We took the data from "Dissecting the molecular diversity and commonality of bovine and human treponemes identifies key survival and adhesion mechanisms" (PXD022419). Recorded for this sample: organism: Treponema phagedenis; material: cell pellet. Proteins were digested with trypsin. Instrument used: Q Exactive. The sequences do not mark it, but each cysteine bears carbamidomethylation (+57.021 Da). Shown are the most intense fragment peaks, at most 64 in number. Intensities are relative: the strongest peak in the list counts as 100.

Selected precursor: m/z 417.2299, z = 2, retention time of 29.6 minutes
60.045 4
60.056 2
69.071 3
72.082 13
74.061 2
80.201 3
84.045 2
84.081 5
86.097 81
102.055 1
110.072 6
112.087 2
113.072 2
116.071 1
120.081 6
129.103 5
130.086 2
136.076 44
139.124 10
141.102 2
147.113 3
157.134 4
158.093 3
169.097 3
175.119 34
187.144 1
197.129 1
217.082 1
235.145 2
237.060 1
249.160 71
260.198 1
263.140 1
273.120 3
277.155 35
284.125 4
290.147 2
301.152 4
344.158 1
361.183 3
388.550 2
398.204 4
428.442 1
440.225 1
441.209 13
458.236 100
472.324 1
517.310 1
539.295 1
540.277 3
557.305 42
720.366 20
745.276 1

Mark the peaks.
175.119: y1 +R | 290.147: y2 +D | 361.183: y3 +A | 458.236: y4 +P | 557.305: y5 +V | 720.366: y6 +Y | 277.155: b2 +IY | 158.093: y1-17 | 273.120: y2-17 | 344.158: y3-17 | 440.225: y4-18 | 441.209: y4-17 | 539.295: y5-18 | 540.277: y5-17 | 249.160: a2 | 141.102: int PA-28 | 169.097: int PA | 197.129: int VP | 235.145: int YV-28 | 263.140: int YV | 284.125: int PAD | 72.082: Imm-V | 86.097: Imm-L/I | 112.087: Imm-R-17 | 136.076: Imm-Y

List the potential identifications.
IYVPADR, probability 99%

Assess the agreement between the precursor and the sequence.
Computed m/z 417.2294, giving +1.1 ppm error.

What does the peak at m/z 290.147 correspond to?
You are looking at y2 at m/z 290.147, which corresponds to the last 2 residues (DR), charge 1+.

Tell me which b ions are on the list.
b2.

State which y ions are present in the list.
y1, y2, y3, y4, y5 and y6.